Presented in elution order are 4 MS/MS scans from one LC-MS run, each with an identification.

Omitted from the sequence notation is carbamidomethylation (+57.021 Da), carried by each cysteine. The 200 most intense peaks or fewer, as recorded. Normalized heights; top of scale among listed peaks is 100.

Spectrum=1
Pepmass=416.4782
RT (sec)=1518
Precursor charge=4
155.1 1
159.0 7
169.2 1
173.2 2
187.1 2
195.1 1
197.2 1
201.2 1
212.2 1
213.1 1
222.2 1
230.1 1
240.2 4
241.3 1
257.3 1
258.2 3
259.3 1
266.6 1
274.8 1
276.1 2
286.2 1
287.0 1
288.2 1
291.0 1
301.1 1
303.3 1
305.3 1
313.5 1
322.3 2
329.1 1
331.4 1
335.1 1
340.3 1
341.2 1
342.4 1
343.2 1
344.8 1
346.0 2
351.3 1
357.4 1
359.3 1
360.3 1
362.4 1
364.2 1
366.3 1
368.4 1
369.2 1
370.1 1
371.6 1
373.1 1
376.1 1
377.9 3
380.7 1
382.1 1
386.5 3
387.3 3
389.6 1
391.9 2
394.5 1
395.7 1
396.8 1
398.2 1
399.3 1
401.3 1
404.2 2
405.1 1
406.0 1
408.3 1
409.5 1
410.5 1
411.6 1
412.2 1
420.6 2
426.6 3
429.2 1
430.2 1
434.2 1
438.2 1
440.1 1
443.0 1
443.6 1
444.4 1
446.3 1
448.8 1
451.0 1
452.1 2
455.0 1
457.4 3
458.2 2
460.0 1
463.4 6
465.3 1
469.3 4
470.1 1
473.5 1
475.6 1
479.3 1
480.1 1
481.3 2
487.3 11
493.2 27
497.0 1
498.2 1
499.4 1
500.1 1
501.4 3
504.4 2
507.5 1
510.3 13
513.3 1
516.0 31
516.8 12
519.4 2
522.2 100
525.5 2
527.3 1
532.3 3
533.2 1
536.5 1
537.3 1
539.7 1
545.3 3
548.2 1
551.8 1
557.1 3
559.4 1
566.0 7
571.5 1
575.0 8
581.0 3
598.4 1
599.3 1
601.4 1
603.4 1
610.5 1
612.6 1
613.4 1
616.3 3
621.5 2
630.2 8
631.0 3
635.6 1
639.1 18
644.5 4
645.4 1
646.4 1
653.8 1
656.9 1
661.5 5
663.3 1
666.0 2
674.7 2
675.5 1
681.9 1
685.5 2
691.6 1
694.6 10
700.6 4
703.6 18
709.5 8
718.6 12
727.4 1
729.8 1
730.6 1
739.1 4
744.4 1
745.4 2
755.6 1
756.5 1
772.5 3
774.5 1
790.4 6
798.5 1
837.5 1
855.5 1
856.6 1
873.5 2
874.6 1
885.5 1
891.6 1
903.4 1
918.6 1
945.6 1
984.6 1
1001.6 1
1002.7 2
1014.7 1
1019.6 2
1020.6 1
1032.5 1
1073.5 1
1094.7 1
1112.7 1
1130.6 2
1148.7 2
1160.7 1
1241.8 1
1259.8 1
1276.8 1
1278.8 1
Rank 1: QEEVSATKIQRAFR, probability 0.95
Theoretical neutral mass: 1661.8849 Da | Protein: Sodium channel protein (SCN4A, A0A6J0U1E1) | Observed mass: 1661.884 Da
Ion assignments:
m/z 240.2: b2-H2O
m/z 258.2: b2
m/z 322.3: y2
m/z 387.3: b3
m/z 510.3: y8++
m/z 532.3: y4-NH3
m/z 533.2: y4-NH3 isotope
m/z 616.3: a6
m/z 639.1: y11++
m/z 694.6: y12-H2O++
m/z 703.6: y12++
m/z 772.5: y6-H2O
m/z 790.4: y6
m/z 1019.6: y8
m/z 1020.6: y8 isotope

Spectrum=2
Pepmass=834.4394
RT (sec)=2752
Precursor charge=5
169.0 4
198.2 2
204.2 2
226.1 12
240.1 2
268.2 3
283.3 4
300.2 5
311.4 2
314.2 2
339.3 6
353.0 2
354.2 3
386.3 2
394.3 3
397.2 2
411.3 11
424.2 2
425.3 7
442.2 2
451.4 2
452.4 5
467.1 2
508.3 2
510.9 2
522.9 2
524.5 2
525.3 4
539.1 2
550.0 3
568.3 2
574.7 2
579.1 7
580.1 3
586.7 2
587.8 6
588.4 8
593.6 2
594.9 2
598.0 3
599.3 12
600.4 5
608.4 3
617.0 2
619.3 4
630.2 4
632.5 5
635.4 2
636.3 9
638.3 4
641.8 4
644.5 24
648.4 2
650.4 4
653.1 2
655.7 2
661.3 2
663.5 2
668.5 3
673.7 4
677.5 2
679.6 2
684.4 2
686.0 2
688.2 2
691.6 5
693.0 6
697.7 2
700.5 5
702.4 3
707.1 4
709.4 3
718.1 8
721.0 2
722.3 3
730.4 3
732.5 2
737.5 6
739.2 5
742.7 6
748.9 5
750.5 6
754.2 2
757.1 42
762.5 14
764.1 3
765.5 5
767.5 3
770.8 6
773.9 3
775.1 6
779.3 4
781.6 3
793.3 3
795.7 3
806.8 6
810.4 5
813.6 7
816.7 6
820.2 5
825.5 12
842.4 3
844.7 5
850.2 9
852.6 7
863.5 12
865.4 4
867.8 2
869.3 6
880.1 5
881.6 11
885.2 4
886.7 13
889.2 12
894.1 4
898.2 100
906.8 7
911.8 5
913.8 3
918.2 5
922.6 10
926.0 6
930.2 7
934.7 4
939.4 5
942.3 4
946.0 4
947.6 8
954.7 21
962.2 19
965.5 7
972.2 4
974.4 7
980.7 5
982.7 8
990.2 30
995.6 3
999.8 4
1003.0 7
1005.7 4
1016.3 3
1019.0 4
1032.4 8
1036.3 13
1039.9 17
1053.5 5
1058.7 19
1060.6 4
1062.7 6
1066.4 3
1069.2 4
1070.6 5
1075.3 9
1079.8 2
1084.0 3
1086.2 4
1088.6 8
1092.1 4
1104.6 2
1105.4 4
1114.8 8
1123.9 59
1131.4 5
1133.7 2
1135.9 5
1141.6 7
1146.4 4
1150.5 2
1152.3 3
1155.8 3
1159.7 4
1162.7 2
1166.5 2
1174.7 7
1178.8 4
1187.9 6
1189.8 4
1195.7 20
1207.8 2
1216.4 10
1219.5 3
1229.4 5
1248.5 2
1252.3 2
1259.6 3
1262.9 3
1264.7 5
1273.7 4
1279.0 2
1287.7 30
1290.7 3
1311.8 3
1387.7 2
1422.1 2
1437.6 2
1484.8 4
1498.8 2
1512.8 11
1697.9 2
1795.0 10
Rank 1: APAGQPKPPAQMLPQPQGQPAVALPASTQDHPQAPPRHQK, probability 0.99
Theoretical neutral mass: 4167.1548 Da | Protein: AP2-associated protein kinase 1 isoform X1 (AAK1, A0ABM5EP71) | Observed mass: 4167.161 Da
Ion assignments:
m/z 240.1: b3
m/z 394.3: y3-H2O
m/z 425.3: b5
m/z 568.3: y4
m/z 644.5: b13++
m/z 648.4: y5-NH3
m/z 650.4: b7
m/z 757.1: b15++
m/z 762.5: y6
m/z 889.2: b18-H2O++ or y16-H2O++
m/z 898.2: b18++ or y16++
m/z 954.7: y17++
m/z 962.2: b19++
m/z 990.2: y18++
m/z 1039.9: y19++
m/z 1058.7: y9
m/z 1075.3: y20++
m/z 1123.9: y21++
m/z 1174.7: b12
m/z 1195.7: y10
m/z 1216.4: y23++ or y34+++
m/z 1287.7: b13
m/z 1512.8: b15
m/z 1697.9: y15
m/z 1795.0: y16 or b18

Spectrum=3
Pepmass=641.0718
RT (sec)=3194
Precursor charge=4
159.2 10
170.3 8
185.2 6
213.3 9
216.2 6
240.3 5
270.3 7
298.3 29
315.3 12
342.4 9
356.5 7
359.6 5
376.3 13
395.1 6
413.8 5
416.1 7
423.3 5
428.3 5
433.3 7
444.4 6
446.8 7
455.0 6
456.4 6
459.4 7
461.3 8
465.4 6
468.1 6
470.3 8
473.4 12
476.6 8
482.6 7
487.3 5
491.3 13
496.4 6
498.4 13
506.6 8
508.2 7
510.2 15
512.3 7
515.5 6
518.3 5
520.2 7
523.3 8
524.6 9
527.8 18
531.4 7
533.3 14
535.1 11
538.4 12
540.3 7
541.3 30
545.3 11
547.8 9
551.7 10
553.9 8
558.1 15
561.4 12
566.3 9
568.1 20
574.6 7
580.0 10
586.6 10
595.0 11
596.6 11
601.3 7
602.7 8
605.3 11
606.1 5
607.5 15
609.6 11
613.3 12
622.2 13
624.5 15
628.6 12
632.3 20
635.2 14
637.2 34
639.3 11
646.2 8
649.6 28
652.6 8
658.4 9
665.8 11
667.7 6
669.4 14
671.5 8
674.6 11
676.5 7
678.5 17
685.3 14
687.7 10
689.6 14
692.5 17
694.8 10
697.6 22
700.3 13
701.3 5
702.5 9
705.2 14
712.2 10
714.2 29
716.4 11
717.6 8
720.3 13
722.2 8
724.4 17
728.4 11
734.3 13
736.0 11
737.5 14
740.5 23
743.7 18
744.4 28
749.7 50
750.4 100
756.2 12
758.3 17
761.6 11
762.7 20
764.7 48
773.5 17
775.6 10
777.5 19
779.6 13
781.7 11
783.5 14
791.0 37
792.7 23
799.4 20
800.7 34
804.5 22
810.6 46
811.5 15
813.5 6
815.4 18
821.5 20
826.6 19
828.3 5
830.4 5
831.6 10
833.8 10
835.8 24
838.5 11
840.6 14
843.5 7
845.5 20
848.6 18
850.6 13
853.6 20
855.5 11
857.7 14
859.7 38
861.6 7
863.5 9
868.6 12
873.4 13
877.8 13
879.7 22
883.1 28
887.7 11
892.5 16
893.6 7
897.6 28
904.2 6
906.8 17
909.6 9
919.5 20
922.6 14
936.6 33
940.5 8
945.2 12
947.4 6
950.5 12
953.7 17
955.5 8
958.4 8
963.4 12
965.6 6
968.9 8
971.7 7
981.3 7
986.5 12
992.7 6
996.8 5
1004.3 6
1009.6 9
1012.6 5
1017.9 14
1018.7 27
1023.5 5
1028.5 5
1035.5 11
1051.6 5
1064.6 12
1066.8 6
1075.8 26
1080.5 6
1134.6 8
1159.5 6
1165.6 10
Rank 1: WKPDYDSAATEYSKAAVAFKNAK, probability 0.99
Theoretical neutral mass: 2560.2598 Da | Protein: Gamma-soluble NSF attachment protein (NAPG, A0A6J0TSN5) | Observed mass: 2560.258 Da
Ion assignments:
m/z 315.3: b2
m/z 568.1: y11++ or b10++
m/z 607.5: y5
m/z 649.6: y12++
m/z 678.5: y6
m/z 749.7: y21+++
m/z 764.7: y14++
m/z 777.5: y7
m/z 791.0: y15-H2O++
m/z 848.6: y8
m/z 892.5: b7
m/z 893.6: b7 isotope
m/z 919.5: y9
m/z 936.6: y18++
m/z 963.4: b8
m/z 1075.8: y20++
m/z 1134.6: y11

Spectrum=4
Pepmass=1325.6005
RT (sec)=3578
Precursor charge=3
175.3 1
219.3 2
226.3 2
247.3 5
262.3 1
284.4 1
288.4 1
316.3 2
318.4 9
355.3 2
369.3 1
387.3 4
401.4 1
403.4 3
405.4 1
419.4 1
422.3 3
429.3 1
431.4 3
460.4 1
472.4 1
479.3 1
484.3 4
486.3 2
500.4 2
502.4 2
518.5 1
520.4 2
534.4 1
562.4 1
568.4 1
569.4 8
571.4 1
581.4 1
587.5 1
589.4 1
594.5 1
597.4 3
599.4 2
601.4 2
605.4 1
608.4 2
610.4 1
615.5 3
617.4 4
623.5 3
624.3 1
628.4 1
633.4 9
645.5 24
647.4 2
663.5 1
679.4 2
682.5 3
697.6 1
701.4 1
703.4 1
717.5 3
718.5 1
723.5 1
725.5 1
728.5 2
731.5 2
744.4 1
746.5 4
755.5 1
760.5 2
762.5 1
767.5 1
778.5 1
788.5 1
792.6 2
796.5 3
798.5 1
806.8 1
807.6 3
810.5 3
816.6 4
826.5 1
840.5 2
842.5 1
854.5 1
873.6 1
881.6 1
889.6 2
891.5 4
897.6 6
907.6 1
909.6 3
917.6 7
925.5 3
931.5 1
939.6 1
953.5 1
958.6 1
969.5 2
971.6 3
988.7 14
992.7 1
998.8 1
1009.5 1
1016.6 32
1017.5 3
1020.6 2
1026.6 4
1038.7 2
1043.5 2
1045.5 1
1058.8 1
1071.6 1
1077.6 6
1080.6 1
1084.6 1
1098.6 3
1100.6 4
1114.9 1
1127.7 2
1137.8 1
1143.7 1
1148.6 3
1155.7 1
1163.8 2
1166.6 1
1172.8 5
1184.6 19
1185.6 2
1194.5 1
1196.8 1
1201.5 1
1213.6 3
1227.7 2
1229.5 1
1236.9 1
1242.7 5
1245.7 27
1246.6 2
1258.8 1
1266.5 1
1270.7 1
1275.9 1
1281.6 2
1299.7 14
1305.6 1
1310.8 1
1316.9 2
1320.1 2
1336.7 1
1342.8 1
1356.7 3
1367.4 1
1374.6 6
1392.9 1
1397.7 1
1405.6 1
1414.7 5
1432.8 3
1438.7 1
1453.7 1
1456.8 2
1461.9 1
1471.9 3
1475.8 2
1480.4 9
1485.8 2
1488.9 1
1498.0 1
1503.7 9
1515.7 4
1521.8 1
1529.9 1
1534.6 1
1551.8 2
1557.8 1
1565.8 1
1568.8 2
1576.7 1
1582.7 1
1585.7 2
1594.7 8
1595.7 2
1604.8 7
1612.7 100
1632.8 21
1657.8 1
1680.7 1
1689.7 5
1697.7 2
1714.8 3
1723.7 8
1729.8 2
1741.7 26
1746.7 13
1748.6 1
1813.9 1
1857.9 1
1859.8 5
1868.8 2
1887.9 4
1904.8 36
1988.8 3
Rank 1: SLPNRYWVPEGGFEPQEELGGEEEPAGEMDPEMLR, probability 0.99
Theoretical neutral mass: 3973.7775 Da | Protein: ProSAAS (PCSK1N, A0A6J0VAV9) | Observed mass: 3973.780 Da
Ion assignments:
m/z 623.5: y11++
m/z 645.5: y5
m/z 760.5: y6
m/z 889.6: a7
m/z 891.5: y7
m/z 917.6: b7
m/z 988.7: a8
m/z 1016.6: b8
m/z 1017.5: b8 isotope
m/z 1020.6: y8
m/z 1077.6: y9
m/z 1148.6: y10
m/z 1242.7: b10
m/z 1245.7: y11
m/z 1246.6: y11 isotope
m/z 1299.7: b11
m/z 1374.6: y12
m/z 1475.8: a13
m/z 1480.4: y27++
m/z 1503.7: y13
m/z 1604.8: a14
m/z 1632.8: y14 or b14
m/z 1689.7: y15
m/z 1746.7: y16
m/z 1859.8: y17
m/z 1887.9: y33++
m/z 1988.8: y18

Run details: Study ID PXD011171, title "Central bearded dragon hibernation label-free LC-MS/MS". Sampled organism(s): Pogona vitticeps. Proteolysis was carried out with trypsin. Tandem mass spectra were obtained on Orbitrap Fusion Lumos. Fragment masses are of low resolution, good to about 0.5 m/z.